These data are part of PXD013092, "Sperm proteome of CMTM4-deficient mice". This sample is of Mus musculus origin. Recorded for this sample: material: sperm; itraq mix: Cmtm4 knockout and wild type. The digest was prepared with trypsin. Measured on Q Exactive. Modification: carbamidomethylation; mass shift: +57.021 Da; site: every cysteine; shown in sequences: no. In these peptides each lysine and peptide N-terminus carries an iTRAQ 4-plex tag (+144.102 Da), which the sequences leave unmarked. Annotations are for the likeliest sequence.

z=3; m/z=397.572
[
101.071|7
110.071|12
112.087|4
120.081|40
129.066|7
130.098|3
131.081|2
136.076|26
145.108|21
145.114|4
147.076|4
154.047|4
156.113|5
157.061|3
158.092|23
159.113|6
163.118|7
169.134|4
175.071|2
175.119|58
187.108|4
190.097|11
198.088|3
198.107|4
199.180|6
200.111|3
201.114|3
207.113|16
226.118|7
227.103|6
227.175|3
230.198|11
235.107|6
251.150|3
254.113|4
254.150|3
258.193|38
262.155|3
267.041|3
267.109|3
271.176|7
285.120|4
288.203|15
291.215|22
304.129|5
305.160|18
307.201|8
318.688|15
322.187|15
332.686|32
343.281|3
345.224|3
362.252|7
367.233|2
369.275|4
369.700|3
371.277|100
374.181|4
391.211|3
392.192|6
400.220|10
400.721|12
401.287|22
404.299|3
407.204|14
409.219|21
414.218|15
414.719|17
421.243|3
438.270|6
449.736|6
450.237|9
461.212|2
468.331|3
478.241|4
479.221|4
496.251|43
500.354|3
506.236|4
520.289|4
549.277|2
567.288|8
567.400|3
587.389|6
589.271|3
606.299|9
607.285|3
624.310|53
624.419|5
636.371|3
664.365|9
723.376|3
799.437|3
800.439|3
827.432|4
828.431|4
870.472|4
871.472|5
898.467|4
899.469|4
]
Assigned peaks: y1 = 175.119 | y2 = 322.187 | y3 = 409.219 | y4 = 496.251 | y5 = 567.288 | y6 = 624.310 | y7 = 723.376 | b1 = 258.193 | b2 = 371.277 | b3 = 468.331 | b4 = 567.400 | b5 = 624.419 | y1-NH3 = 158.092 | y2-NH3 = 305.160 | y3-H2O = 391.211 | y3-NH3 = 392.192 | y4-H2O = 478.241 | y4-NH3 = 479.221 | y5-H2O = 549.277 | y6-H2O = 606.299 | y6-NH3 = 607.285 | a1 = 230.198 | a2 = 343.281 | GA-CO internal = 101.071 | GA internal = 129.066 | SS-CO internal = 147.076 | SS-H2O internal = 157.061 | SS internal = 175.071 | SF-CO internal = 207.113 | SF internal = 235.107 | PVG internal = 254.150 | LPVG internal = 367.233 | imm(R-NH3) = 112.087 | imm(F) = 120.081 | tag ion = 145.108
Likeliest peptide: ILPVGASSFR, high
Modifications: only the fixed ones
Calculated mass: 1189.6941 Da
Specificity: one end was not made by the enzyme
Residues whose order the peaks leave open: none